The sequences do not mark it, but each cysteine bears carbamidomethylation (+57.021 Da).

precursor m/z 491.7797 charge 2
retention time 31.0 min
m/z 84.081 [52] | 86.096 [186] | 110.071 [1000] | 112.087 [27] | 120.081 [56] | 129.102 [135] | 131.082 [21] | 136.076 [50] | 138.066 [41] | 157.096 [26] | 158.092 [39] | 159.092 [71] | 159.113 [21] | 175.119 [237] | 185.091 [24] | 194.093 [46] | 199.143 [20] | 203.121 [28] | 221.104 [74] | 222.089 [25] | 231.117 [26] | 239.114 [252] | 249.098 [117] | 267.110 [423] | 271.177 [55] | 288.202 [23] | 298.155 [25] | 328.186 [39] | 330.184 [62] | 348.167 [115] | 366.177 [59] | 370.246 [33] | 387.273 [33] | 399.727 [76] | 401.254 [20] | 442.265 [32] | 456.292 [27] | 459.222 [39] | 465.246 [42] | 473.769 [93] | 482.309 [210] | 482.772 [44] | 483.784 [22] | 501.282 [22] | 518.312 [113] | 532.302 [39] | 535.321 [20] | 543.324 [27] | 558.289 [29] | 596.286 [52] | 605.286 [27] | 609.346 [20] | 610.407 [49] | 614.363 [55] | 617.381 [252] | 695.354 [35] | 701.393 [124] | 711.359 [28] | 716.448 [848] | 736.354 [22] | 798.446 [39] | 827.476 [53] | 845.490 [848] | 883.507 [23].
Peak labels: y1 +R at 175.119 | y2 +L at 288.202 | y3 +V at 387.273 | y4 +M at 518.312 | y5 +V at 617.381 | y6 +V at 716.448 | y7 +E at 845.490 | b2 +HE at 267.110 | b3 +V at 366.177 | b4 +V at 465.246 | b5 +M at 596.286 | b6 +V at 695.354 | y1-17 at 158.092 | y2-17 at 271.177 | y3-17 at 370.246 | y4-17 at 501.282 | y7-18 at 827.476 | b2-18 at 249.098 | b3-18 at 348.167 | a2 at 239.114 | parent-18^2 at 482.772 | VV internal at 199.143 | VM-28 internal at 203.121 | VM internal at 231.117 | EVV internal at 328.186 | VVM internal at 330.184 | immonium L/I at 86.096 | immonium H at 110.071 | immonium R-17 at 112.087
Best candidate: HEVVMVLR [99%]
Modified residues: none
Formula: C43H75N13O11S
Calculated monoisotopic mass: 981.5430 Da
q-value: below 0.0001
Source protein: Eukaryotic translation initiation factor 2 subunit 1 (TGME49_313230, A0A125YGI3)
Location: 87-94
Taxon: Toxoplasma gondii
Observed mass: 981.545 Da
Stretches of unproven order: none

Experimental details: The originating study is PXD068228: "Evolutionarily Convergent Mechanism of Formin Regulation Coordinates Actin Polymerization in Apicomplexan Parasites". The analysed material came from Toxoplasma gondii ME49. Recorded for this sample: strain: ME49; extract: in-gel tryptic digest. The protein sample was treated with trypsin for digestion. For these measurements the instrument was Orbitrap Eclipse.